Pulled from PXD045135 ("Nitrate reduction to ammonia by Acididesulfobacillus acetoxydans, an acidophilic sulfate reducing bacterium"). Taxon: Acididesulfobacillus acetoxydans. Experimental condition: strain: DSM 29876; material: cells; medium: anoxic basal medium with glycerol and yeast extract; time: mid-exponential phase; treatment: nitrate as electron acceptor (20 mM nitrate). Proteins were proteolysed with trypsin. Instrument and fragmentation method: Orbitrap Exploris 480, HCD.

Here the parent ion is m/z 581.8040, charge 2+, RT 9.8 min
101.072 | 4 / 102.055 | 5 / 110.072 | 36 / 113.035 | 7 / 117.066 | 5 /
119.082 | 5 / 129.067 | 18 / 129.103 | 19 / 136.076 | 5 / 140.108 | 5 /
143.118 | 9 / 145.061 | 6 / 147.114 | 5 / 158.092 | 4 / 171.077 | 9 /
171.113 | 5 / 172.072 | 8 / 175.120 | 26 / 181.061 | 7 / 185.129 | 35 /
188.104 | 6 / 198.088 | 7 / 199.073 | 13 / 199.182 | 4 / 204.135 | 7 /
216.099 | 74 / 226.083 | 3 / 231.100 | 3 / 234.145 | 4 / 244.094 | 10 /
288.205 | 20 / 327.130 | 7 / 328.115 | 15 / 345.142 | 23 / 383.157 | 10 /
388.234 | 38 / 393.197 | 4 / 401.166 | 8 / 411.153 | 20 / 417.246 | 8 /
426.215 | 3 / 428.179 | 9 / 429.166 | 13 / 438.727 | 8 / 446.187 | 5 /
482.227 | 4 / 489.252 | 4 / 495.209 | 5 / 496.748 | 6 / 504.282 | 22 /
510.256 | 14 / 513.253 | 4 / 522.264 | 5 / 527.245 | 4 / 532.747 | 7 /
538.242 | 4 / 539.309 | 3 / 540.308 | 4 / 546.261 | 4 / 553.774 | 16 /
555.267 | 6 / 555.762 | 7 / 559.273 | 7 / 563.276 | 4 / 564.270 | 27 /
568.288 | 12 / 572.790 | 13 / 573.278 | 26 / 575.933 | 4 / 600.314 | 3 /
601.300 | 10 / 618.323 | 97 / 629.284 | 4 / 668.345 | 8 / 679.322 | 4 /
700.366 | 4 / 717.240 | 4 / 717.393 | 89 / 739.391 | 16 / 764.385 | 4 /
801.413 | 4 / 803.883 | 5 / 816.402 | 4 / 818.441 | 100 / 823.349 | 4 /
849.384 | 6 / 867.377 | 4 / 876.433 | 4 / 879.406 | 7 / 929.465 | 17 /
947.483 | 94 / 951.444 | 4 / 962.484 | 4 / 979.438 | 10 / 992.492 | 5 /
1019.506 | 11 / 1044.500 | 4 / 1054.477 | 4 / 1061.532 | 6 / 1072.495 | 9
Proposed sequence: GLLDSKADESK
Conf.: probable
PTMs: none
Molecular formula: C48H83N13O20
Monoisotopic mass: 1161.5877 Da
Error: +4.9 ppm
Explained intensity: 8%
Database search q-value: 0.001
From protein: Methionine biosynthesis MetW (DEACI_0197, A0A8S0WVG6)
Location: 194-204
Precursor neutral mass: 1161.593 Da
Stretches of unproven order: G1-L2, S5-E9
Annotation:
102.055 E immonium
129.103 y1-H2O+
143.118 a2+
147.114 y1+
171.113 b2+
234.145 y2+
496.748 y9++
572.790 precursor-H2O++
764.385 y7+
879.406 y8+
929.465 b9+
992.492 y9+
Probably co-isolated: TNETVNSELR, 2+, precursor 581.79. Ions: y1+ 175.120, b2+ 216.099, y2+ 288.205, b3+ 345.142, y3+ 417.246, b4+ 446.187, y4+ 504.282, y5+ 618.323, y6+ 717.393, y7+ 818.441, y8+ 947.483, y9+ 1061.532